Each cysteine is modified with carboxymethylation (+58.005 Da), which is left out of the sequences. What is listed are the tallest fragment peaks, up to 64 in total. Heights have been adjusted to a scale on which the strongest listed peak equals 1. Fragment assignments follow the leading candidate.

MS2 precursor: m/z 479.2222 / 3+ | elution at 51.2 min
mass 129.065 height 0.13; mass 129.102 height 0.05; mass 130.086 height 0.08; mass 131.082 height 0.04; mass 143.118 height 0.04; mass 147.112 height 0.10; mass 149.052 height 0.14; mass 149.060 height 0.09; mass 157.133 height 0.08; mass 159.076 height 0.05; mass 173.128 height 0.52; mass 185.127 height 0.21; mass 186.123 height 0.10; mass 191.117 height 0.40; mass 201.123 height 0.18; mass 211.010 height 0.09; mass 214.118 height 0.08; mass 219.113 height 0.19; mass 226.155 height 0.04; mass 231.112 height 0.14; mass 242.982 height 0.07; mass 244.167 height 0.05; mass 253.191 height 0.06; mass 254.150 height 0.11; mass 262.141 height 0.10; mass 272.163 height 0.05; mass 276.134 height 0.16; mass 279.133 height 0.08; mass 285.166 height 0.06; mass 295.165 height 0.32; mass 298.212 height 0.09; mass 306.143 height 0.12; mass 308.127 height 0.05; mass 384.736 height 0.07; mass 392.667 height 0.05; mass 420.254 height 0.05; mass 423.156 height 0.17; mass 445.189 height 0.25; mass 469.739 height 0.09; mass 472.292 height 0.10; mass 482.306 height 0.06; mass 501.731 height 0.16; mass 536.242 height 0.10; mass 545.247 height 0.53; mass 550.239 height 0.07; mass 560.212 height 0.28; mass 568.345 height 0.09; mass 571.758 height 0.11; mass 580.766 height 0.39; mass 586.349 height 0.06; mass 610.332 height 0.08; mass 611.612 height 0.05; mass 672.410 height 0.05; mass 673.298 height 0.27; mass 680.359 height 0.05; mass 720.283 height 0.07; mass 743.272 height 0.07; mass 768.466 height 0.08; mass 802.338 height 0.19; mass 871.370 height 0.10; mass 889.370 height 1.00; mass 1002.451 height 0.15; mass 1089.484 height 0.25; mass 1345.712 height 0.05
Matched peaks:
147.112  y1 +K
262.141  y2 +D
423.156  y3 +C
560.212  y4 +H
673.298  y5 +L
802.338  y6 +E
889.370  y7 +S
445.189  y7^2
1002.451  y8 +L
501.731  y8^2
1089.484  y9 +S
545.247  y9^2
580.766  y10^2 +A
129.065  b2 +GA
276.134  b3 +F
129.102  y1-H2O
130.086  y1-NH3
392.667  y6-H2O^2
871.370  y7-H2O
536.242  y9-H2O^2
571.758  y10-H2O^2
131.082  internal-AS-CO
159.076  internal-AS
173.128  internal-SL-CO
191.117  internal-AF-CO
201.123  internal-SL
219.113  internal-AF
306.143  internal-FAS
Peptide candidates:
- GAFASLSELHCDK [confident, 99%]
Molecular formula: C61H94N16O22S | Monoisotopic mass: 1434.6449 Da | Explained intensity: 67% | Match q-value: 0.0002 | Species: Bos taurus

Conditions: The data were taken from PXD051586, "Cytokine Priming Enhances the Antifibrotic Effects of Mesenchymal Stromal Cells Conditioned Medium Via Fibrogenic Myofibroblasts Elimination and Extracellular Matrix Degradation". The sample was obtained from Homo sapiens. Sample conditions: strain: adipose-derived mesenchymal stromal cells; material: conditioned medium; treatment: none (resting); extract: proteins retained on 3 kDa filter. The protease here was trypsin. Measured on Orbitrap Fusion.